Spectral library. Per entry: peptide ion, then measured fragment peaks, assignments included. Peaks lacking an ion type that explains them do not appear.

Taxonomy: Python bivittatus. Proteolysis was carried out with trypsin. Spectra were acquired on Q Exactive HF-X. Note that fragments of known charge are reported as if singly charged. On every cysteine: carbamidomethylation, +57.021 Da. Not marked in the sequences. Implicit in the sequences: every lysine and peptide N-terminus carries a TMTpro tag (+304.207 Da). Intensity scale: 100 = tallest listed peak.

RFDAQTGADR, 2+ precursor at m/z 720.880
112.09 [1][immonium R-NH3] 175.12 [17][y1] 461.32 [1][b1] 706.38 [2][b3-NH3]
711.87 [5][prec-H2O²⁺] 718.35 [10][y7] 723.41 [9][b3] 980.44 [2][y9]
1080.57 [1][b7] 1151.61 [1][b8] 1249.61 [2][b9-NH3] 1266.64 [18][b9]
1440.75 [100][prec]
Reliability: confident, 99%